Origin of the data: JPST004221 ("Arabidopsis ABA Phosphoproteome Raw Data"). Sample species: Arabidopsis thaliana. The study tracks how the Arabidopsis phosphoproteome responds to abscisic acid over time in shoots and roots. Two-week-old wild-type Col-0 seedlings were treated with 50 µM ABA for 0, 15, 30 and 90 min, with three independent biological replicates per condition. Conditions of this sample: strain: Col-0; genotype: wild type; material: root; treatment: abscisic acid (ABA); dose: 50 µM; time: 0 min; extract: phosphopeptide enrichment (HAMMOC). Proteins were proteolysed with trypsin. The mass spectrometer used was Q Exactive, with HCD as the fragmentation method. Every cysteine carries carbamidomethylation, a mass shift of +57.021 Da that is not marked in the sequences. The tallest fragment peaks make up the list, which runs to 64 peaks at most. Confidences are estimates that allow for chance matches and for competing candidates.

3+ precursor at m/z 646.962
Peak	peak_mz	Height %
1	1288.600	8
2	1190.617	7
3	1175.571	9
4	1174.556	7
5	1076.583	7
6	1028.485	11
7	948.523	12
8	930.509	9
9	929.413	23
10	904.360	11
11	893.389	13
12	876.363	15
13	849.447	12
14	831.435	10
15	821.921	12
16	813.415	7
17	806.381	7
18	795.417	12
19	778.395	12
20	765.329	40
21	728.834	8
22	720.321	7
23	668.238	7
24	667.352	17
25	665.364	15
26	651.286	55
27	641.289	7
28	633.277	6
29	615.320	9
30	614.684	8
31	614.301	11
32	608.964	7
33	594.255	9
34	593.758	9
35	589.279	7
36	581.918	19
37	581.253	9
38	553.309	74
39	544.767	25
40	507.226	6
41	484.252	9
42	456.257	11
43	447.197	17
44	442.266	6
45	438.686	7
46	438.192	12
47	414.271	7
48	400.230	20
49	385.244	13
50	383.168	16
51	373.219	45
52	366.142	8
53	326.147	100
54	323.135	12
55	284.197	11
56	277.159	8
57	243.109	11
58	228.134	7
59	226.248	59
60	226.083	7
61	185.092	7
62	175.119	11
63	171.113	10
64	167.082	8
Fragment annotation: 167.082 is internal PS-H2O, 171.113 is b2, 175.119 is y1, 185.092 is internal PS, 228.134 is internal VQ, 243.109 is internal QN, 277.159 is y5-H3PO4^2, 284.197 is b3, 326.147 is y5^2, 373.219 is y3, 383.168 is y6^2, 385.244 is b4, 414.271 is a5, 438.192 is y7-H2O^2, 438.686 is y7-NH3^2, 442.266 is b5, 447.197 is y7^2, 456.257 is y4-H3PO4, 553.309 is y5-H3PO4, 614.301 is prec-H3PO4^3, 633.277 is y5-H2O, 641.289 is prec-NH3^3, 651.286 is y5, 665.364 is b8-H3PO4, 667.352 is y6-H3PO4, 728.834 is y14-H3PO4^2, 765.329 is y6, 795.417 is y7-H3PO4, 849.447 is b10-H3PO4, 876.363 is y7-NH3, 893.389 is y7, 929.413 is b10-H2O, 948.523 is b11-H3PO4, 1028.485 is b11-H2O, 1076.583 is b12-H3PO4, 1174.556 is b12, 1190.617 is b13-H3PO4, 1288.600 is b13
Candidates:
- LGLTGPGS(+79.97)PSVQNPT(+79.97)PTR [95%]
Formula: C76H129N23O32P2
Calculated monoisotopic mass: 1937.8649 Da
Matched intensity: 68%
Bond coverage: 9 of 17
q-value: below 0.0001
Taxon: Arabidopsis thaliana
Neutral mass: 1937.864 Da